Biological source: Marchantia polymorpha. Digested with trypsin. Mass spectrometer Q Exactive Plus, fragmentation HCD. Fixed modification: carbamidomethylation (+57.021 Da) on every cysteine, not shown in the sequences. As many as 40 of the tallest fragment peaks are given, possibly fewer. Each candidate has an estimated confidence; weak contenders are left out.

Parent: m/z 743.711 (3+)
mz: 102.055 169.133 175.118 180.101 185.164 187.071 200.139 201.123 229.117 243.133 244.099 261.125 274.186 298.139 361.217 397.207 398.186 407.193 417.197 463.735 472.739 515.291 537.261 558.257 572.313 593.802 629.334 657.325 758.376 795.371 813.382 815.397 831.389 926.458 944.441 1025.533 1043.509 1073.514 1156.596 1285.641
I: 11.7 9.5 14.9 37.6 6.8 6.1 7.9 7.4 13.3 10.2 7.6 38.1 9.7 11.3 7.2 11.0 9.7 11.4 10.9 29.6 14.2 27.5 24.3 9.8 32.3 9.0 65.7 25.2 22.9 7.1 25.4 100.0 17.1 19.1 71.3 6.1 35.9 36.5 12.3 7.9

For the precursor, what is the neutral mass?
It comes to 2228.111 Da, via (m/z − 1.00728) × 3.

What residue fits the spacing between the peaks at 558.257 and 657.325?
With a residue mass of 99.068, valine (V) matches the gap of 99.068.

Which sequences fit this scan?
- IM[+15.9949]PEAVSSIEIVEGEGGPGSVR | very strong

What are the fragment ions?
102.055 imm. E | 175.118 y1 | 187.071 int EG | 201.123 int SI | 229.117 int VE | 243.133 int IE | 261.125 b2 | 274.186 y2 | 298.139 int PEA | 361.217 y3 | 397.207 int PEAV | 417.197 int SSIE | 515.291 y5 | 558.257 b5 | 572.313 y6 | 629.334 y7 | 657.325 b6 | 758.376 y8 | 813.382 b8-18 | 815.397 y9 | 831.389 b8 | 926.458 b9-18 | 944.441 y10 | 1043.509 y11 | 1073.514 b10 | 1156.596 y12 | 1285.641 y13